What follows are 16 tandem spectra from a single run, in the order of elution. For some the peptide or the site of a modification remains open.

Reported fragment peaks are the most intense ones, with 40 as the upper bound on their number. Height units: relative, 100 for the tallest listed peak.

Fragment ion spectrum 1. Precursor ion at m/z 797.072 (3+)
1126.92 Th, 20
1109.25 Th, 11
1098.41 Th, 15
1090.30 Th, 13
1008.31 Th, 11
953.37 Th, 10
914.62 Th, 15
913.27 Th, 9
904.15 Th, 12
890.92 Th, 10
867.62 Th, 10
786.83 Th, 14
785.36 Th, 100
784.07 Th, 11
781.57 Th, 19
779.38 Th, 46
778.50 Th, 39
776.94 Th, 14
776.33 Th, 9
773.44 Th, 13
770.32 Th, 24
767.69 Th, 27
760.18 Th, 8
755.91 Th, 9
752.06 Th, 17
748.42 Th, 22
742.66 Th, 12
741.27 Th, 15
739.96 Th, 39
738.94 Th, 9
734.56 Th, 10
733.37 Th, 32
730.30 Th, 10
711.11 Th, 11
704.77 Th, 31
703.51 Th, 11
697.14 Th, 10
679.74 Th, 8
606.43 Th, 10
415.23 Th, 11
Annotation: none
Peptide call: no confident match
Precursor neutral mass: 2388.194 Da

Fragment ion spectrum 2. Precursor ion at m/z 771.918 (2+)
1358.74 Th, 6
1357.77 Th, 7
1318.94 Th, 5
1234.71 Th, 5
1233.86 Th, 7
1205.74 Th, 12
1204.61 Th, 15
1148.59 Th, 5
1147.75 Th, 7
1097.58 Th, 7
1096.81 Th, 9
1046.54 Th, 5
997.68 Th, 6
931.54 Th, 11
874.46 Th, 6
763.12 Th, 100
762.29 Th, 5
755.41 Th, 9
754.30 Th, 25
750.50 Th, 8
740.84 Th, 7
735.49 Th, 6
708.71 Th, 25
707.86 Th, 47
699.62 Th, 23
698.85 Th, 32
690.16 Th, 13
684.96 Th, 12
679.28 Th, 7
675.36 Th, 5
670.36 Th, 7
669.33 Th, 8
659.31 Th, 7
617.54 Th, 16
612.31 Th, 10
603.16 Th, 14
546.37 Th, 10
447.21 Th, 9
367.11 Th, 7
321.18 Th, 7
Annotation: 447.21 [y(3) +HYK] | 546.37 [y(4) +V] | 675.36 [y(5) +E] | 874.46 [y(7) +AK] | 1046.54 [y(8) +D(cam)] | 1204.61 [y(10) +SA] | 603.16 [y(10)++] | 659.31 [y(11)++ +I] | 707.86 [y(12)++ +P] | 669.33 [b(6)] | 997.68 [b(9) +AKE] | 1096.81 [b(10) +V] | 1233.86 [b(11) +H] | 617.54 [b(11)++] | 321.18 [b(3)-H2O] | 698.85 [b(12)++ or y(12)-H2O++] | 763.12 [p-H2O++] | 1205.74 [y(10) isotope] | 1234.71 [b(11) isotope]
Peptide call: KPISAD(cam)AKEVHYK (0.45); KPISADAK(cam)EVHYK (0.25)
Positional isomers that this scan does not fully resolve.
Precursor neutral mass: 1541.821 Da

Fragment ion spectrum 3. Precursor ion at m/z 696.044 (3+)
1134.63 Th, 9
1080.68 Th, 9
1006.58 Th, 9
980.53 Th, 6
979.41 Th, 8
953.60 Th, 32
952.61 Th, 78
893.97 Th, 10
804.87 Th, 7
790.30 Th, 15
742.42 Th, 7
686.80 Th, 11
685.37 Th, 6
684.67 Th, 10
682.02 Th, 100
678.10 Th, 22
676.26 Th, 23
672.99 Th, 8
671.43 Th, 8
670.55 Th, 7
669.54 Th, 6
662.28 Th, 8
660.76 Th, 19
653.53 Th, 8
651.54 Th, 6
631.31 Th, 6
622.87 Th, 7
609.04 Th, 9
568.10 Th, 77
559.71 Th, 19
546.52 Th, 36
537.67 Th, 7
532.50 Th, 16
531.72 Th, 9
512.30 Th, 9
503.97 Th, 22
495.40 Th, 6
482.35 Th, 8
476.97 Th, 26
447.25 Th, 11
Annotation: 671.43 [y(6)] | 742.42 [y(7) +A] | 952.61 [y(9) +PL] | 476.97 [y(9)++] | 1080.68 [y(10) +Q] | 893.97 [y(17)++] | 447.25 [b(8)++] | 1006.58 [b(9) +I] | 503.97 [b(9)++] | 1134.63 [b(10) +Q] | 568.10 [b(10)++] | 672.99 [b(12)++ +PL] | 953.60 [y(9) isotope]
Peptide call: K(carb)KGQHAAEIQPLAQSHATK (0.15); KK(carb)GQHAAEIQPLAQSHATK (0.15); (carb)-KKGQHAAEIQPLAQSHATK (0.05)
Positional isomers that this scan does not fully resolve.
Precursor neutral mass: 2085.110 Da

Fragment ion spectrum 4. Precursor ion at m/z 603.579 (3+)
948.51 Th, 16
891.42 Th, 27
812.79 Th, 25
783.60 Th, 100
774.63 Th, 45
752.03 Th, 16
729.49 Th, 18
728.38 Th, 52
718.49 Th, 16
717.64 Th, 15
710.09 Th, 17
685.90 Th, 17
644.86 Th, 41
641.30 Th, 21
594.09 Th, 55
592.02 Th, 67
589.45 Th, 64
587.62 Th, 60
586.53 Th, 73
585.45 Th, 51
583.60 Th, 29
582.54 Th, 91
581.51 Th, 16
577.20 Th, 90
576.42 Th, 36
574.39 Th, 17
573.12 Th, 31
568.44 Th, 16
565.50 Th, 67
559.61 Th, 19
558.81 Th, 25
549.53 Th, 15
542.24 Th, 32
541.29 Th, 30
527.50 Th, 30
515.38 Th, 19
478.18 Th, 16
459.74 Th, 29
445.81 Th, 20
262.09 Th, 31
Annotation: 262.09 [y(2) +SR] | 478.18 [y(4) +SE] | 641.30 [y(5) +Y] | 728.38 [y(6) +S] | 891.42 [y(7) +Y] | 586.53 [y(10)++ +GSH] | 717.64 [y(12)++ +M(ox)N(deam)] | 783.60 [y(13)++ +M] | 565.50 [y(14)+++ +K] | 459.74 [b(8)++] | 541.29 [b(9)++ +Y] | 710.09 [b(12)++ +SYS] | 774.63 [b(13)++ +E] | 729.49 [y(6) isotope]
Peptide call: DKMM(ox)N(deam)GSHYSYSESR (0.70); DKM(ox)MN(deam)GSHYSYSESR (0.25)
Positional isomers that this scan does not fully resolve.
Precursor neutral mass: 1807.715 Da

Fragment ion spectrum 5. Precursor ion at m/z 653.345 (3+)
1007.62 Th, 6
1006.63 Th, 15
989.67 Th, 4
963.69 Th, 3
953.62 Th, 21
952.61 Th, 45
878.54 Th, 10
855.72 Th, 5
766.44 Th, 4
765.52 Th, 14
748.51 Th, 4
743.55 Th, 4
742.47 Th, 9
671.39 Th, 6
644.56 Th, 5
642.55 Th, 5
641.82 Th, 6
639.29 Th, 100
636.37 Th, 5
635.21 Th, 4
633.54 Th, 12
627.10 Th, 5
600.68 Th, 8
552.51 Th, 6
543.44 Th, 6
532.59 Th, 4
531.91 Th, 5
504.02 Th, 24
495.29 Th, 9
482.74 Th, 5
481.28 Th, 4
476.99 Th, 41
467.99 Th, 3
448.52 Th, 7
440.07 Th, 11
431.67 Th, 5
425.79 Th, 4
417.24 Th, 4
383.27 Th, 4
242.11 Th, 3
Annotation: 671.39 [y(6)] | 742.47 [y(7) +A] | 952.61 [y(9) +PL] | 476.99 [y(9)++] | 636.37 [b(6)] | 765.52 [b(7) +E] | 383.27 [b(7)++] | 878.54 [b(8) +I] | 440.07 [b(8)++] | 1006.63 [b(9) +Q] | 504.02 [b(9)++] | 552.51 [b(10)++ +P] | 644.56 [b(12)++ +LA] | 531.91 [y(10)-H2O++] | 748.51 [b(7)-NH3] | 743.55 [y(7) isotope] | 766.44 [b(7) isotope] | 953.62 [y(9) isotope] | 1007.62 [b(9) isotope]
Peptide call: (carb)-KGQHAAEIQPLAQSHATK (0.30); K(carb)GQHAAEIQPLAQSHATK (0.10)
Positional isomers that this scan does not fully resolve.
Precursor neutral mass: 1957.013 Da

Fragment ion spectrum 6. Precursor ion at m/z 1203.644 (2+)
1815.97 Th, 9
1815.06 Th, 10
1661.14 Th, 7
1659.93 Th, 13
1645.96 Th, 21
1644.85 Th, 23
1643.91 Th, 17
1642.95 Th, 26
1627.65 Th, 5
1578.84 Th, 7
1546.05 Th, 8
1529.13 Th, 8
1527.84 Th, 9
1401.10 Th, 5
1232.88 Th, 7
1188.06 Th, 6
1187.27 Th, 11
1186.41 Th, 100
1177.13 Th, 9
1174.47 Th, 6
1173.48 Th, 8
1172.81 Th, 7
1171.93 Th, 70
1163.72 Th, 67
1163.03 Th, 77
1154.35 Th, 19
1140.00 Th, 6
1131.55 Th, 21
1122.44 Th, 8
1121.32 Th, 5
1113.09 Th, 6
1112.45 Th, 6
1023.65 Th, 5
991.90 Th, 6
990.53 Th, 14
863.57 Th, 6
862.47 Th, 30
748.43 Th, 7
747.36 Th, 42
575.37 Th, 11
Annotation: 575.37 [y(5)] | 747.36 [y(7) +GD] | 862.47 [y(8) +N(deam)] | 990.53 [y(9) +K] | 1644.85 [y(15)] | 1659.93 [b(15)] | 1023.65 [b(19)++] | 1527.84 [b(14)-NH3] | 1642.95 [b(15)-NH3] | 748.43 [y(7) isotope] | 863.57 [y(8) isotope] | 1643.91 [b(15)-NH3 isotope] | 1645.96 [y(15) isotope]
Peptide call: QVASM(ox)TKPTTIIEKN(deam)GDTITIK (0.80); QVASMTKP(ox)TTIIEKN(deam)GDTITIK (0.10)
Positional isomers that this scan does not fully resolve.
Precursor neutral mass: 2405.273 Da

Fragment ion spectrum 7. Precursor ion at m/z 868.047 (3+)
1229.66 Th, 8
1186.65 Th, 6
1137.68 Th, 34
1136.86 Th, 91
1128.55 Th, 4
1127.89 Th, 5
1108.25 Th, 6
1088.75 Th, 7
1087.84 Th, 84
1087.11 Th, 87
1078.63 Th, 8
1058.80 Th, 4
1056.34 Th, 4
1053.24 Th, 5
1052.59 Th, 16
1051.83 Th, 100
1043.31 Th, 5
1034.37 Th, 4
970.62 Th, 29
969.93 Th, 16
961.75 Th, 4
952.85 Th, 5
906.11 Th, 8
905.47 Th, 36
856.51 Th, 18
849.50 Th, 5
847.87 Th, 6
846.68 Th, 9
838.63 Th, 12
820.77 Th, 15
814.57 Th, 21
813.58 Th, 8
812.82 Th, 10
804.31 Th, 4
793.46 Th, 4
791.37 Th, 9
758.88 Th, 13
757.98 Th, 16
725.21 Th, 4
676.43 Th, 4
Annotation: 676.43 [y(9)++] | 812.82 [y(11)++ +SW] | 905.47 [y(13)++ +GQ] | 969.93 [y(14)++ +E] | 1051.83 [y(15)++ +Y] | 1087.11 [y(16)++ +A] | 1136.86 [y(17)++ +V] | 791.37 [y(18)+++ +V] | 1229.66 [y(19)++ +S] | 793.46 [b(8)] | 757.98 [b(19)+++ or y(17)+++]
Peptide call: GSSVVAYEGQSWHDYC(cam)FHC(cam)K(cam)K (0.10); GSSVVAYEGQSWHDYC(cam)FH(cam)C(cam)KK (0.10); GSSVVAYEGQSWH(cam)DYC(cam)FHC(cam)KK (0.10); GSSVVAYEGQSWHD(cam)YC(cam)FHC(cam)KK (0.05)
Positional isomers that this scan does not fully resolve.
Precursor neutral mass: 2601.119 Da

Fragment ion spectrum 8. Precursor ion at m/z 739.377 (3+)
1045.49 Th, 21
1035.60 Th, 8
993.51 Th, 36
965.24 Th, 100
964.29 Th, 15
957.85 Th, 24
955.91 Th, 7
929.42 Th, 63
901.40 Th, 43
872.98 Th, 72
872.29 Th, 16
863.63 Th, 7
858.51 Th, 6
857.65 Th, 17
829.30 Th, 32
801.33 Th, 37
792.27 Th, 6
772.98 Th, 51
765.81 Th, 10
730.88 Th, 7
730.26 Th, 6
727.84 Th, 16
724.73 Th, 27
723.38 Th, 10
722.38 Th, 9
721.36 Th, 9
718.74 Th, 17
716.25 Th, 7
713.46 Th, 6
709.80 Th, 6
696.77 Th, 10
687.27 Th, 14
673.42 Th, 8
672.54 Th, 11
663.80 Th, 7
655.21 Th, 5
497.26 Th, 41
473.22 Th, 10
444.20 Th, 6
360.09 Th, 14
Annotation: 444.20 [y(4)] | 672.54 [y(12)++] | 829.30 [y(15)++ +IAE] | 872.29 [y(16)++ +S] | 929.42 [y(17)++ +L] | 964.29 [y(18)++ +A] | 696.77 [y(19)+++ +C(cam)] | 360.09 [b(3) +(cam)-AC(cam)A] | 473.22 [b(4) +L] | 687.27 [b(12)++] | 727.84 [y(13)-H2O++] | 863.63 [y(16)-H2O++] | 655.21 [b(6)-H2O]
Peptide call: (cam)-AC(cam)ALSIAESC(cam)RPGDKVPSIK (0.45); AC(cam)ALSIAE(cam)SC(cam)RPGDKVPSIK (0.15); AC(cam)ALSIAESC(cam)RPGD(cam)KVPSIK (0.05)
Positional isomers that this scan does not fully resolve.
Precursor neutral mass: 2215.109 Da

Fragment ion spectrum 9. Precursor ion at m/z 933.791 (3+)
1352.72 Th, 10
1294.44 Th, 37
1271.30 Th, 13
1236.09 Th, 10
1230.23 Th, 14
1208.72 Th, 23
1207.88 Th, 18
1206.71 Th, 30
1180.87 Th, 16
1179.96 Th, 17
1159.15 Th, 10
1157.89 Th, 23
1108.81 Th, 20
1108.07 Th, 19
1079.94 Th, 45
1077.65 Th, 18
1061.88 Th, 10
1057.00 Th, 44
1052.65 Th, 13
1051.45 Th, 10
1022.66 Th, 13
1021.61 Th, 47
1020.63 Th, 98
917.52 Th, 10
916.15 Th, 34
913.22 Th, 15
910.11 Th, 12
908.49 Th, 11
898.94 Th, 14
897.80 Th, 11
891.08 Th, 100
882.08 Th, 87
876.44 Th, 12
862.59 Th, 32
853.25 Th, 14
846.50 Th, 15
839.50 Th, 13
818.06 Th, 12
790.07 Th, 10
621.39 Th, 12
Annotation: 1020.63 [y(10)] | 1206.71 [y(11) +W] | 818.06 [y(15)++] | 1079.94 [y(19)++] | 1108.07 [y(20)++ +G] | 1157.89 [y(21)++ +V] | 908.49 [b(9)] | 1294.44 [b(12) +QEE] | 1021.61 [y(10) isotope] | 1207.88 [y(11) isotope]
Peptide call: GVEVTVGHEQEEGGK(cam)WPYAGTAEAIK (0.15); GVEVTVGHEQEE(cam)GGKWPYAGTAEAIK (0.10)
Positional isomers that this scan does not fully resolve.
Precursor neutral mass: 2798.351 Da

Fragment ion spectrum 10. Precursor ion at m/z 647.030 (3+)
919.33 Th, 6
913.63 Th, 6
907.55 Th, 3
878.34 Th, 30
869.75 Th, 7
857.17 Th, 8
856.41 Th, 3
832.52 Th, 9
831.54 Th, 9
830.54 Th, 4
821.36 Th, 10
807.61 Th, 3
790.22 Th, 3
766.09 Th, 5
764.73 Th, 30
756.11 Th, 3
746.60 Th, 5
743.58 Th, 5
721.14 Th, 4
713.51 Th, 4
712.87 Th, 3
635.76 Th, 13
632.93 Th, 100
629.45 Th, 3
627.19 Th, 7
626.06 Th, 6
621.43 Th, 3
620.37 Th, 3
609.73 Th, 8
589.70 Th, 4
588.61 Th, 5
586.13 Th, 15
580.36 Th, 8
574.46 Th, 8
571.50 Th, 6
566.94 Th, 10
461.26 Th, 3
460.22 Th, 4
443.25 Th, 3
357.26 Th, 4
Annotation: 907.55 [y(7)] | 566.94 [y(9)++ +PK] | 635.76 [y(10)++ +H] | 721.14 [y(11)++ +K(carb)] | 764.73 [y(12)++ +S] | 821.36 [y(13)++ +L] | 878.34 [y(14)++ +N] | 586.13 [y(14)+++] | 913.63 [y(15)++ +A] | 807.61 [b(7)]
Peptide call: LANLSK(carb)HPKFEEILTR (0.85)
Molecular formula: C87H143N25O25
Explained intensity: 33%
Precursor neutral mass: 1938.068 Da

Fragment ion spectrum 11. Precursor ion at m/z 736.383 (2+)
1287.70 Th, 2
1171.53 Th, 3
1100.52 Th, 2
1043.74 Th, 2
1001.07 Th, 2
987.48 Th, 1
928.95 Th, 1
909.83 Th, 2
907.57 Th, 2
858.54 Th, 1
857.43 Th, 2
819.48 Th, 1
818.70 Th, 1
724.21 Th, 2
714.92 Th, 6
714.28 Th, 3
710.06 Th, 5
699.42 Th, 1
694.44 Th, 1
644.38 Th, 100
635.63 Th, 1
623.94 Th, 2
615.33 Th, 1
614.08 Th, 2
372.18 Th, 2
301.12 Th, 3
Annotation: none
Peptide call: unknown
Precursor neutral mass: 1470.751 Da

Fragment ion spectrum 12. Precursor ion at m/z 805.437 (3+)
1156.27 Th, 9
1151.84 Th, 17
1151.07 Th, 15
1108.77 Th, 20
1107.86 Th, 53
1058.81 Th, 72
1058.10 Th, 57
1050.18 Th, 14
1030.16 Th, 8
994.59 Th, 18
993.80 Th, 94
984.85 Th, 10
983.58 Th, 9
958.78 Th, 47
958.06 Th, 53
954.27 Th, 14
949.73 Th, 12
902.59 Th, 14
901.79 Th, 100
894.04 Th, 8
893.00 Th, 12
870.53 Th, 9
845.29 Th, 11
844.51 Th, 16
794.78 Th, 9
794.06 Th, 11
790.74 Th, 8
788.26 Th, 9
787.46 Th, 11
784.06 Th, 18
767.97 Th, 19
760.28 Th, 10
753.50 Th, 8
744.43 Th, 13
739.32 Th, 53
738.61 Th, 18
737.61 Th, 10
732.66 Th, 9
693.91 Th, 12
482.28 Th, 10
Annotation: 693.91 [y(11)++] | 744.43 [y(12)++ +T] | 844.51 [y(14)++ +SL] | 901.79 [y(15)++ +N] | 958.06 [y(16)++ +L] | 993.80 [y(17)++ +A] | 1058.10 [y(18)++ +E] | 1107.86 [y(19)++ +V] | 1151.07 [y(20)++ +S] | 767.97 [y(20)+++] | 482.28 [b(5)-H2O]
Peptide call: LSVEALNSLTGEFKGK(cam)YYPLK (0.15); LSVEALNSLTGEFK(cam)GKYYPLK (0.15); LSVEALNSLTGE(cam)FKGKYYPLK (0.10)
Positional isomers that this scan does not fully resolve.
Precursor neutral mass: 2413.289 Da

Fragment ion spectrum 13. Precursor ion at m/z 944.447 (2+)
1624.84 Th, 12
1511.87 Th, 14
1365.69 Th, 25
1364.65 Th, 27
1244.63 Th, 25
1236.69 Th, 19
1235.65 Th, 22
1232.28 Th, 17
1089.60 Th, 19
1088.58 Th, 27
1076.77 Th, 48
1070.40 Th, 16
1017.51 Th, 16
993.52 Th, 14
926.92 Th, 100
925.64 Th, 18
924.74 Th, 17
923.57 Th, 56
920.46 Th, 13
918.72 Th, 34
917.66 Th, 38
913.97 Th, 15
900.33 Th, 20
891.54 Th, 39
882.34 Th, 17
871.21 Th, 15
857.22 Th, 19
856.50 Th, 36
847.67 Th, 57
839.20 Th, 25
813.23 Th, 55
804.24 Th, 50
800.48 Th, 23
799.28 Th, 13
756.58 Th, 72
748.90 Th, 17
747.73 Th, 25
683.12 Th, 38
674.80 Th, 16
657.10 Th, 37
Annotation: 800.48 [y(7)] | 1017.51 [b(8)] | 1088.58 [b(9) +A] | 1235.65 [b(10) +F] | 1364.65 [b(11) +E] | 683.12 [b(11)++] | 1511.87 [b(12) +F] | 756.58 [b(12)++] | 1624.84 [b(13) +L] | 813.23 [b(13)++] | 856.50 [b(14)++ +S] | 871.21 [y(15)-H2O++ or y(8)] | 1089.60 [b(9) isotope] | 1236.69 [b(10) isotope] | 1365.69 [b(11) isotope]
Peptide call: ELTEEK(cam)ETAFEFLSSA (0.15); ELTEE(cam)KETAFEFLSSA (0.10); ELTEEKE(cam)TAFEFLSSA (0.10); E(cam)LTEEKETAFEFLSSA (0.10)
Positional isomers that this scan does not fully resolve.
Precursor neutral mass: 1886.879 Da

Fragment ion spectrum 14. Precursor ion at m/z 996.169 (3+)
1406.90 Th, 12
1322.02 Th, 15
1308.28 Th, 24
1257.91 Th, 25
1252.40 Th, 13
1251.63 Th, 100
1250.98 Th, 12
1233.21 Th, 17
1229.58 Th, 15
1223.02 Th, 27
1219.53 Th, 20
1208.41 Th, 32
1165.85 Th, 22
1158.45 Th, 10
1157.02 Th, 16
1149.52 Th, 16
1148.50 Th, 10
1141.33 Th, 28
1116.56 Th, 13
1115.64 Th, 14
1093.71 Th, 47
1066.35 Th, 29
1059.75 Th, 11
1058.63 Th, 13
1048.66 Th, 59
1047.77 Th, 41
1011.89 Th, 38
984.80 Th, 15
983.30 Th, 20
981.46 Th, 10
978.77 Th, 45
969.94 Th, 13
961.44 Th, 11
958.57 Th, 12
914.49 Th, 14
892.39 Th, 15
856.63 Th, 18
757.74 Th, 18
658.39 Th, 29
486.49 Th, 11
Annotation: 658.39 [y(8)] | 757.74 [y(9) +V] | 856.63 [y(10) +V] | 1011.89 [y(20)++] | 486.49 [b(5)] | 1066.35 [b(19)++] | 1115.64 [b(20)++ +V] | 1229.58 [b(23)++ +VGA] | 1257.91 [b(24)++ +G] | 1322.02 [b(26)++ +GA] | 1406.90 [b(28)++ +GL] | 914.49 [b(16)-H2O++]
Peptide call: VSDAISTQYPVVDH(cam)EFDAVVVGAGGAGLR (0.15); VSDAISTQYPVVD(cam)HEFDAVVVGAGGAGLR (0.10); VSDAISTQYPVVDHE(cam)FDAVVVGAGGAGLR (0.10)
Positional isomers that this scan does not fully resolve.
Precursor neutral mass: 2985.485 Da

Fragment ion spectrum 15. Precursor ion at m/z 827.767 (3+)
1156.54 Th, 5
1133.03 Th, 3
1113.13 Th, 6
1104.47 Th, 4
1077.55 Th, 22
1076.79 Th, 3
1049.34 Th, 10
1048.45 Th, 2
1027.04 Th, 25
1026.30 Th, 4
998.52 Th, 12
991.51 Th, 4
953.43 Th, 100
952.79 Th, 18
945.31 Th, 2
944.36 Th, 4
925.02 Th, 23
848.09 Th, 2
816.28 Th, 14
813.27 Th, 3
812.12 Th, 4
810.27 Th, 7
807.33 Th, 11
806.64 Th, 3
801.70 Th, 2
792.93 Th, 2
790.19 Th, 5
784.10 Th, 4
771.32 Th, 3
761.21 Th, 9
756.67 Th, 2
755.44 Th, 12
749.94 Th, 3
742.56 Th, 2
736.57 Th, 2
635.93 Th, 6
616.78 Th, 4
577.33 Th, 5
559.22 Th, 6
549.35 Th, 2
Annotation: 812.12 [y(14)++] | 1077.55 [y(19)++] | 771.32 [b(7)-NH3] | 761.21 [y(20)+++ or y(7)] | 952.79 [y(17)++ or b(17)++]
Peptide call: LSQTFPNAD(cam)FAEITKLATDLTK (0.10); LSQTFPNADFAEITK(cam)LATDLTK (0.05); (cam)-LSQTFPNADFAEITKLATDLTK (0.05); LSQTFPNADFAE(cam)ITKLATDLTK (0.05)
Positional isomers that this scan does not fully resolve.
Precursor neutral mass: 2480.279 Da

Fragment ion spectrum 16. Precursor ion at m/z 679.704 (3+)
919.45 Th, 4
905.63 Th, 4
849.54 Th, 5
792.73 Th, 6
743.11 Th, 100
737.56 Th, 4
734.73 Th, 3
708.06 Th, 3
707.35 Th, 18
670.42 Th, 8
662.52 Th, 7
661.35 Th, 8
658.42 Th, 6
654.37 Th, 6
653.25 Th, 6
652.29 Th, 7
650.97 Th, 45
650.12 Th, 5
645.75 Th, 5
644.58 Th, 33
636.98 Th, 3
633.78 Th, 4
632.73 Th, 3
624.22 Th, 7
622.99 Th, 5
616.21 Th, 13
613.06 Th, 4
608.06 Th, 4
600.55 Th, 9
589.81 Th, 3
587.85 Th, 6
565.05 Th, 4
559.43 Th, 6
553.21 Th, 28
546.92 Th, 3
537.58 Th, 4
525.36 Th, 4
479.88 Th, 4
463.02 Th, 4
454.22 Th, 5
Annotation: 600.55 [y(12)++] | 650.97 [y(13)++ +T] | 707.35 [y(14)++ +I] | 743.11 [y(15)++ +A] | 849.54 [y(17)++ +NV] | 454.22 [b(4)] | 553.21 [b(5) +V] | 624.22 [b(6) +A] | 661.35 [b(13)++]
Peptide call: E(-h2o)VENVAITALEGLKGDLAGR (0.20); EVE(-h2o)NVAITALEGLKGDLAGR (0.20)
Positional isomers that this scan does not fully resolve.
Precursor neutral mass: 2036.090 Da

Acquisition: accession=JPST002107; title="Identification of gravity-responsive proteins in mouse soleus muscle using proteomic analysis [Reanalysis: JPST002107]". The analysed material came from Mus musculus. Proteomic study of mouse soleus muscle under altered gravity (spaceflight, hypergravity and hindlimb unloading) to find gravity-responsive proteins linked to muscle and bone loss. Muscles from male C57BL/6J mice were analysed against matched controls, and soluble and insoluble protein fractions appear to have been measured separately. Sample conditions: strain: C57BL/6J; material: soleus muscle; treatment: hypergravity. The enzyme used for digestion was trypsin. Tandem mass spectra were obtained on LTQ Orbitrap Elite. Fragment masses are of low resolution, good to about 0.5 m/z.